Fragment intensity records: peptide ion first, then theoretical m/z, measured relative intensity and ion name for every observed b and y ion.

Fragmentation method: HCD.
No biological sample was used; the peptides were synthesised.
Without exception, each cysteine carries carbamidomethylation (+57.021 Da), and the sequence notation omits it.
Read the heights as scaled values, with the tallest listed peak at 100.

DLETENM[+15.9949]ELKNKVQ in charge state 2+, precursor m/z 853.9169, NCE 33
147.076, 61 [y1]; 229.118, 100 [b2]; 246.145, 26 [y2]; 358.161, 29 [b3]; 374.240, 16 [y3]; 459.209, 10 [b4]; 488.283, 16 [y4]; 616.378, 19 [y5]
729.462, 6 [y6]; 858.504, 3 [y7]

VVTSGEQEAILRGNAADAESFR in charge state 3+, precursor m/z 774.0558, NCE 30
175.119, 2 [y1]; 199.144, 21 [b2]; 300.192, 4 [b3]; 409.219, 3 [y3]; 597.286, 3 [y11^2+]; 609.299, 14 [y5]; 653.829, 7 [y12^2+]; 710.371, 6 [y13^2+]
724.326, 3 [y6]; 745.889, 13 [y14^2+]; 795.363, 3 [y7]; 810.410, 14 [y15^2+]; 874.440, 20 [y16^2+]; 938.961, 7 [y17^2+]; 967.472, 34 [y18^2+]; 1010.988, 38 [y19^2+]
1037.465, 3 [y10]; 1061.512, 100 [y20^2+]; 1111.046, 6 [y21^2+]

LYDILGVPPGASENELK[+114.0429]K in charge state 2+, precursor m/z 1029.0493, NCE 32
147.113, 1 [y1]; 277.155, 4 [b2]; 389.251, 3 [y2]; 392.182, 28 [b3]; 502.335, 3 [y3]; 505.266, 8 [b4]; 593.807, 1 [y10^2+]; 618.350, 2 [b5]
642.333, 15 [y11^2+]; 675.371, 5 [b6]; 745.420, 3 [y5]; 774.440, 2 [b7]; 961.495, 4 [y7]; 1032.532, 1 [y8]; 1089.553, 11 [y9]; 1186.606, 14 [y10]
1283.659, 100 [y11]; 1382.727, 3 [y12]; 1439.749, 5 [y13]; 1552.833, 2 [y14]

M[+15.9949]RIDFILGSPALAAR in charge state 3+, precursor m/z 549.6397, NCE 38
175.119, 22 [y1]; 246.156, 5 [y2]; 266.631, 3 [b4^2+]; 299.687, 41 [y6^2+]; 304.144, 2 [b2]; 317.193, 15 [y3]; 340.165, 3 [b5^2+]; 343.203, 3 [y7^2+]
396.707, 1 [b6^2+]; 430.277, 33 [y4]; 453.249, 1 [b7^2+]; 501.314, 40 [y5]; 532.255, 60 [b4]; 598.367, 90 [y6]; 679.323, 100 [b5]; 685.399, 18 [y7]
742.421, 87 [y8]; 792.407, 66 [b6]; 855.505, 28 [y9]; 905.491, 4 [b7]; 962.513, 5 [b8]; 1049.545, 2 [b9]

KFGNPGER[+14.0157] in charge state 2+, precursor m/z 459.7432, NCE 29
189.135, 18 [y1]; 276.171, 7 [b2]; 333.192, 4 [b3]; 375.199, 2 [y3]; 447.235, 2 [b4]; 472.251, 45 [y4]; 586.294, 9 [y5]; 643.316, 81 [y6]
730.352, 4 [b7]; 790.384, 100 [y7]

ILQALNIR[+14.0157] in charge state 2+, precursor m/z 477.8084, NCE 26
189.135, 5 [y1]; 227.175, 29 [b2]; 265.176, 3 [y4^2+]; 302.219, 5 [y2]; 355.234, 12 [b3]; 364.724, 14 [y6^2+]; 416.262, 14 [y3]; 421.266, 12 [y7^2+]
426.271, 5 [b4]; 529.346, 21 [y4]; 600.383, 62 [y5]; 728.441, 100 [y6]; 841.525, 11 [y7]

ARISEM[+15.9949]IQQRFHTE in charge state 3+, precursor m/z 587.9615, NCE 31
148.060, 43 [y1]; 228.146, 5 [b2]; 249.108, 92 [y2]; 341.230, 3 [b3]; 352.673, 22 [b6^2+]; 386.167, 11 [y3]; 409.215, 8 [b7^2+]; 473.230, 11 [y7^2+]
529.773, 5 [y8^2+]; 537.274, 3 [b9^2+]; 557.304, 27 [b5]; 603.290, 3 [y9^2+]; 615.325, 27 [b10^2+]; 688.859, 49 [b11^2+]; 704.340, 32 [b6]; 757.388, 100 [b12^2+]
767.870, 8 [y12^2+]; 817.395, 30 [y6]; 945.454, 16 [y7]

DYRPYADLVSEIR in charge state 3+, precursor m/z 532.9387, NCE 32
175.119, 15 [y1]; 252.642, 2 [y4^2+]; 279.098, 1 [b2]; 288.203, 29 [y2]; 302.177, 3 [y5^2+]; 383.680, 3 [b6^2+]; 417.246, 9 [y3]; 435.199, 8 [b3]
441.193, 4 [b7^2+]; 497.735, 3 [b8^2+]; 504.278, 100 [y4]; 603.346, 42 [y5]; 659.859, 2 [y11^2+]; 695.315, 8 [b5]; 716.430, 6 [y6]; 766.352, 14 [b6]
831.457, 4 [y7]; 881.379, 63 [b7]; 994.463, 26 [b8]

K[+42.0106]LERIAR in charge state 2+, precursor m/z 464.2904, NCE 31
175.119, 100 [y1]; 246.156, 15 [y2]; 258.174, 54 [y4^2+]; 284.197, 30 [b2]; 285.174, 6 [b4^2+]; 322.696, 7 [y5^2+]; 341.716, 5 [b5^2+]; 359.240, 22 [y3]
377.235, 5 [b6^2+]; 379.238, 8 [y6^2+]; 413.239, 13 [b3]; 515.341, 7 [y4]; 569.341, 25 [b4]; 644.384, 7 [y5]; 682.425, 19 [b5]; 753.462, 63 [b6]
757.468, 2 [y6]

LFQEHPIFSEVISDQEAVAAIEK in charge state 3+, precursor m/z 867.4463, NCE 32
147.113, 12 [y1]; 261.160, 10 [b2]; 276.155, 30 [y2]; 389.239, 27 [y3]; 460.277, 38 [y4]; 518.261, 6 [b4]; 531.314, 63 [y5]; 614.803, 22 [b10^2+]
630.382, 31 [y6]; 655.320, 46 [b5]; 664.338, 13 [b11^2+]; 701.419, 53 [y7]; 752.373, 12 [b6]; 764.396, 6 [b13^2+]; 830.462, 40 [y8]; 865.457, 22 [b7]
950.460, 9 [b16^2+]; 958.520, 21 [y9]; 1012.525, 21 [b8]; 1073.547, 32 [y10]; 1099.557, 13 [b9]; 1160.579, 82 [y11]; 1228.600, 100 [b10]; 1273.663, 25 [y12]
1327.668, 82 [b11]; 1440.752, 20 [b12]; 1642.811, 4 [b14]

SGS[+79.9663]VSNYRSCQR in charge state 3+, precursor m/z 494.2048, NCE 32
145.061, 9 [b2]; 175.119, 4 [y1]; 303.178, 1 [y2]; 312.059, 3 [b3]; 353.674, 2 [y5^2+]; 435.206, 8 [y6^2+]; 492.227, 10 [y7^2+]; 535.743, 100 [y8^2+]
550.240, 5 [y4]; 585.278, 25 [y9^2+]; 668.777, 3 [y10^2+]

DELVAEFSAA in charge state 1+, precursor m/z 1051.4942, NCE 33
161.092, 3 [y2]; 245.077, 64 [b2]; 248.124, 4 [y3]; 358.161, 100 [b3]; 395.193, 3 [y4]; 457.229, 34 [b4]; 528.266, 18 [b5]; 657.309, 10 [b6]
804.377, 2 [b7]

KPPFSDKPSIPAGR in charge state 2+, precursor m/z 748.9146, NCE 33
175.119, 3 [y1]; 226.155, 7 [b2]; 400.230, 8 [y4]; 587.814, 2 [y11^2+]; 600.346, 1 [y6]; 636.341, 21 [y12^2+]; 672.335, 10 [b6]; 684.867, 100 [y13^2+]
697.399, 19 [y7]; 800.430, 3 [b7]; 825.494, 18 [y8]; 940.521, 3 [y9]; 1027.553, 5 [y10]; 1097.599, 2 [b10]; 1174.621, 5 [y11]; 1271.674, 26 [y12]
1368.727, 2 [y13]

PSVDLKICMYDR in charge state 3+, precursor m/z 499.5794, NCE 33
175.119, 34 [y1]; 185.092, 28 [b2]; 284.160, 3 [b3]; 290.146, 5 [y2]; 372.644, 4 [y5^2+]; 377.229, 3 [b7^2+]; 399.187, 23 [b4]; 429.186, 2 [y6^2+]
453.209, 15 [y3]; 493.233, 31 [y7^2+]; 512.271, 7 [b5]; 549.775, 39 [y8^2+]; 584.250, 29 [y4]; 607.289, 30 [y9^2+]; 640.366, 3 [b6]; 656.823, 21 [y10^2+]
700.339, 73 [y11^2+]; 744.280, 100 [y5]; 857.364, 97 [y6]; 985.459, 29 [y7]; 1098.543, 5 [y8]; 1213.570, 14 [y9]